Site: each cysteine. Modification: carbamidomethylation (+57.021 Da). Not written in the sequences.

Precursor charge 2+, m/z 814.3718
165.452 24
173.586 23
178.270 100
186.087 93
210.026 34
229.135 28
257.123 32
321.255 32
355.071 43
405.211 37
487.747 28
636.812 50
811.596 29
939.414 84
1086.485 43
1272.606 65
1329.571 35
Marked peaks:
405.211  y4
939.414  y9
1086.485  y10 +F
1329.571  y12 +NE
186.087  b2 +AN
Putative peptide: ANLNEFGNTFDGNSK - probable
Modified residues: none
Calculated monoisotopic mass: 1626.7274 Da
Precursor mass error: +1.0 ppm
Backbone bonds with an ion: 5 of 14
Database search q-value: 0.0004
Source protein: Cation channel sperm-associated auxiliary subunit delta (Catsperd, E9Q9F6)
Neutral mass: 1626.729 Da

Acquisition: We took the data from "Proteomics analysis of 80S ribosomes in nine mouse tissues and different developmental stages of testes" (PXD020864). Organism: Mus musculus. Protease for the digest: trypsin. Instrument: Orbitrap Fusion Lumos, HCD.